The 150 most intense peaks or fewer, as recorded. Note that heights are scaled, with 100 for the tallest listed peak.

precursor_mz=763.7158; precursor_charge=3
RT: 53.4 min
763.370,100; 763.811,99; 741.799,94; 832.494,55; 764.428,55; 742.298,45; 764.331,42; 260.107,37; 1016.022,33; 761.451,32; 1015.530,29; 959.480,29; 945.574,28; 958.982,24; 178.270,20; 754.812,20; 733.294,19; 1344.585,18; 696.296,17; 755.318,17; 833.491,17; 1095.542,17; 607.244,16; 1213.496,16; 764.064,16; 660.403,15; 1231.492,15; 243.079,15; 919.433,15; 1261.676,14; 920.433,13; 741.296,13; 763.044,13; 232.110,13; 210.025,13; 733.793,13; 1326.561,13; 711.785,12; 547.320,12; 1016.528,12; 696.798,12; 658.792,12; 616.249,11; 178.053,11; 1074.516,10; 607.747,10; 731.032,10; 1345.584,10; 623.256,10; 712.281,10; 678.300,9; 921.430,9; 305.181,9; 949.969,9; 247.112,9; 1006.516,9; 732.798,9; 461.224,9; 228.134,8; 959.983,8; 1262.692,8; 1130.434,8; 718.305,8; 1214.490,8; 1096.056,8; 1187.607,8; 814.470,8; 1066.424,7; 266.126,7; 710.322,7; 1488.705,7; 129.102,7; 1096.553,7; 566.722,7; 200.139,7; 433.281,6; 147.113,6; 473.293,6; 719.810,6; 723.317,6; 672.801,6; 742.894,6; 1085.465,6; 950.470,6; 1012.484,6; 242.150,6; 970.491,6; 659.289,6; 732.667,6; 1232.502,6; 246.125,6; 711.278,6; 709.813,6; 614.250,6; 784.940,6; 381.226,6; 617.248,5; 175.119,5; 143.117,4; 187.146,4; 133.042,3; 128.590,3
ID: VC[Carbamidomethyl]IDSEHSSDTLLATLNKTGK (prob. 0.99)
Explained intensity: 35%
Backbone bonds with an ion: 13 of 20
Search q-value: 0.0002
Protein's organism: Mus musculus
Residues the ladder does not order: D4-D10, T19-G20
Peak annotations: 129.102 [y1-H2O], 133.042 [imm(C(cam))], 147.113 [y1], 200.139 [int LN-CO], 228.134 [int LN], 232.110 [a2], 260.107 [b2], 305.181 [y3], 381.226 [y7^2], 433.281 [y4], 473.293 [y9^2], 547.320 [y5], 607.244 [b11-H2O^2], 607.747 [b11-H2O^2 isotope], 616.249 [b11^2], 660.403 [y6], 672.801 [b12^2], 761.451 [y7], 814.470 [y8-H2O], 832.494 [y8], 833.491 [y8 isotope], 945.574 [y9], 949.969 [y18-H2O^2], 950.470 [y18-H2O^2 isotope], 958.982 [y18^2], 959.480 [y18^2 isotope], 959.983 [y18^2 2nd isotope], 1006.516 [y19-H2O^2], 1015.530 [y19^2], 1095.542 [y20^2], 1130.434 [b10], 1213.496 [b11-H2O], 1214.490 [b11-H2O isotope], 1231.492 [b11], 1232.502 [b11 isotope], 1326.561 [b12-H2O], 1344.585 [b12], 1345.584 [b12 isotope]

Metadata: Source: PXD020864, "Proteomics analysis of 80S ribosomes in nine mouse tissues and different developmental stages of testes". The sample was sourced from Mus musculus. Experimental condition: material: brain; time: adult; extract: 80S ribosome (monosome) proteins. Enzyme: trypsin. Instrument and fragmentation method: Orbitrap Fusion Lumos, HCD.